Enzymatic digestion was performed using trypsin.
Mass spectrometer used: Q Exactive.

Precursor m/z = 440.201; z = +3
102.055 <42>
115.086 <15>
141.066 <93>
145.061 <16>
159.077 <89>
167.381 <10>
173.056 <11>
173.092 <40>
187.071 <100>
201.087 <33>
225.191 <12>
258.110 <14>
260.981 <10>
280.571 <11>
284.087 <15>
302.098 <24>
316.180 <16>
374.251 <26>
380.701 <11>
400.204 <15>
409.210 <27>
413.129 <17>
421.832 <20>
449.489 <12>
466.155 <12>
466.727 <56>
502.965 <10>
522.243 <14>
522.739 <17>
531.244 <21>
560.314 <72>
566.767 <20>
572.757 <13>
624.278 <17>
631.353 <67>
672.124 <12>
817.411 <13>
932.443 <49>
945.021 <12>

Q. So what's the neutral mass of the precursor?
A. 1317.581 Da, which is the difference m/z − 1.00728 multiplied by 3.

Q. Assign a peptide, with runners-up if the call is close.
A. ADAEN[+0.9840]GEAGEARK (99%)

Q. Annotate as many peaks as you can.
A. y3 at 374.251, y5 at 560.314, y6 at 631.353, y6²⁺ at 316.180, y7²⁺ at 380.701, y8 at 817.411, y8²⁺ at 409.210, y9 at 932.443, y9²⁺ at 466.727, y10²⁺ at 531.244, y11²⁺ at 566.767, y12²⁺ at 624.278, b2 at 187.071, b3 at 258.110, y8-H2O²⁺ at 400.204, y10-H2O²⁺ at 522.243, y10-NH3²⁺ at 522.739, a2 at 159.077, internal-N[+0.9840]G-CO at 145.061, internal-N[+0.9840]G at 173.056, internal-AE-CO at 173.092, internal-AE at 201.087, internal-EN[+0.9840]G-H2O at 284.087, internal-EN[+0.9840]G at 302.098, imm(E) at 102.055